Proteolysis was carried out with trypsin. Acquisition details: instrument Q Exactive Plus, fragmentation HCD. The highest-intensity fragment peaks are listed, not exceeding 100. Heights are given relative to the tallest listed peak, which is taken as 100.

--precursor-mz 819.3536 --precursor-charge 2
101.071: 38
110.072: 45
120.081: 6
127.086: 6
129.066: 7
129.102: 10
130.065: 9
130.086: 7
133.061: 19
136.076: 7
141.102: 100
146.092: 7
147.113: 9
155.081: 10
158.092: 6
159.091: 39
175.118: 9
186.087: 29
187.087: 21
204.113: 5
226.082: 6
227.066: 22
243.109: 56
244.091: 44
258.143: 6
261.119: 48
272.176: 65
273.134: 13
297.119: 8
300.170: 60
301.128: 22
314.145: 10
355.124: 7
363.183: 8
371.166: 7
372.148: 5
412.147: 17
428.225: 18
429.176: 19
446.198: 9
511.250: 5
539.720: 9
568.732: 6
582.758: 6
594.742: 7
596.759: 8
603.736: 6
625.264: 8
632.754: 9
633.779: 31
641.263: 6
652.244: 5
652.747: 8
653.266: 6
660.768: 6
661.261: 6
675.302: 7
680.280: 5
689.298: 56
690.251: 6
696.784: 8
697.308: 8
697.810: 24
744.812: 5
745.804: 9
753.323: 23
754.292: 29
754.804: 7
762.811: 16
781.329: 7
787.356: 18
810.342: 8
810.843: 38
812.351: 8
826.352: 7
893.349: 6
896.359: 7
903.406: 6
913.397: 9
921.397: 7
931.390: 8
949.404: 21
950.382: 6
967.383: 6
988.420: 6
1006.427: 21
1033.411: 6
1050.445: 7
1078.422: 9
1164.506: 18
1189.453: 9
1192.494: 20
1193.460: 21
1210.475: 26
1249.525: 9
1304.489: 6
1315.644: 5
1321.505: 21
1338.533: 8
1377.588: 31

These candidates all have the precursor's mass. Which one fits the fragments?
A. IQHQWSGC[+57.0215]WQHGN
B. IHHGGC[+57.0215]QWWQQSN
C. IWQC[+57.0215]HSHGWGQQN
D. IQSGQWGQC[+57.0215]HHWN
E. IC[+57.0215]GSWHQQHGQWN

Result: C, IWQC[+57.0215]HSHGWGQQN. For the b and y ions, the match counts are 3 for A, 4 for B, 21 for C, 3 for D and 4 for E.

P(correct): 99%
Labelled peaks: {"133.061": "y1", "261.119": "y2", "446.198": "y4", "689.298": "y6", "826.352": "y7", "913.397": "y8", "1050.445": "y9", "1210.475": "y10", "1338.533": "y11", "762.811": "y12 2+", "300.170": "b2", "428.225": "b3", "812.351": "b6", "949.404": "b7", "1006.427": "b8", "1192.494": "b9", "596.759": "b9 2+", "1249.525": "b10", "625.264": "b10 2+", "1377.588": "b11", "753.323": "b12 2+", "243.109": "y2-H2O", "244.091": "y2-NH3", "371.166": "y3-H2O", "372.148": "y3-NH3", "429.176": "y4-NH3", "896.359": "y8-NH3", "1033.411": "y9-NH3", "1193.460": "y10-NH3", "1321.505": "y11-NH3", "660.768": "y11-H2O 2+", "661.261": "y11-NH3 2+", "754.292": "y12-NH3 2+", "931.390": "b7-H2O", "988.420": "b8-H2O", "744.812": "b12-NH3 2+", "272.176": "a2", "1164.506": "a9", "810.342": "parent-H2O 2+", "810.843": "parent-NH3 2+", "158.092": "internal GQ-CO", "186.087": "internal GQ", "301.128": "internal GWG", "314.145": "internal GQQ", "101.071": "imm(Q)", "110.072": "imm(H)", "159.091": "imm(W)"}